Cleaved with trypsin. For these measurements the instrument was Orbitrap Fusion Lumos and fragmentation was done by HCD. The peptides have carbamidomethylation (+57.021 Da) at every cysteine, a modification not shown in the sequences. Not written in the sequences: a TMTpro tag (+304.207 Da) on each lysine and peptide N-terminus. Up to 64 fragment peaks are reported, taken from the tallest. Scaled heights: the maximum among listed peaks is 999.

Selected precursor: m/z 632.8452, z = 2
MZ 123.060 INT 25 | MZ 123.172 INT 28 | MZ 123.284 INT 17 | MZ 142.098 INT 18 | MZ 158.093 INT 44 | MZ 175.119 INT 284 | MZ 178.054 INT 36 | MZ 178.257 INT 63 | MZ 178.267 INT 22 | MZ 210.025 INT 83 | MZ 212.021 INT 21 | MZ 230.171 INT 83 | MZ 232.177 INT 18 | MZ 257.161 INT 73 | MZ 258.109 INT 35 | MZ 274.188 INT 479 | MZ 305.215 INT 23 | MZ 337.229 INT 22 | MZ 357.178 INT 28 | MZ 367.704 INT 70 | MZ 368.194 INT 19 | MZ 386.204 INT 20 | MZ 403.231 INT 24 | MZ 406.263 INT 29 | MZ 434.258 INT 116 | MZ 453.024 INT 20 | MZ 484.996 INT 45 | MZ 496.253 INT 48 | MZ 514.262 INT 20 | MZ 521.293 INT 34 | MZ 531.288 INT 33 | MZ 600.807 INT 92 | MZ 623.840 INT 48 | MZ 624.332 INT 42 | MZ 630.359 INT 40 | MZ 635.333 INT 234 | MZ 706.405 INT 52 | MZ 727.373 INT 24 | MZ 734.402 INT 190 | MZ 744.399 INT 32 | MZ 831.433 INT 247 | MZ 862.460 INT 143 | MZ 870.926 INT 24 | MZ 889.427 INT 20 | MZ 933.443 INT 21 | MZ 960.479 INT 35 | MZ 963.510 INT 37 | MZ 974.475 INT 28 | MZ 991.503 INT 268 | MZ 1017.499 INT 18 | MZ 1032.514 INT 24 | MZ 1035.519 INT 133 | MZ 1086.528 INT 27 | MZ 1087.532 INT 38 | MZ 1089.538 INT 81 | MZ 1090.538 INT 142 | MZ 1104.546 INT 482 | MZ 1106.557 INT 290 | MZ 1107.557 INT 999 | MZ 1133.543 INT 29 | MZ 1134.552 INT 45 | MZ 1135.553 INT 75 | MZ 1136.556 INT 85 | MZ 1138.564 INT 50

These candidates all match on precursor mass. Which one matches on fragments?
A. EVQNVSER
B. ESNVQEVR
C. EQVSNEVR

Answer: B, ESNVQEVR.

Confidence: confident
Peak assignments: 274.188 (y2), 175.119 (y1), 991.503 (b6), 831.433 (y7), 635.333 (b3), 734.402 (b4), 862.460 (b5), 434.258 (b1), 257.161 (y2-NH3), 706.405 (a4), 623.840 (parent-H2O^2+), 158.093 (y1-NH3), 624.332 (parent-NH3^2+), 630.359 (y5), 963.510 (a6), 258.109 (internal QE), 521.293 (b2), 531.288 (y4), 744.399 (y6), 406.263 (a1), 974.475 (b6-NH3), 357.178 (internal VQE), 403.231 (y3), 727.373 (y6-NH3), 305.215 (whole tag), 514.262 (y4-NH3), 386.204 (y3-NH3)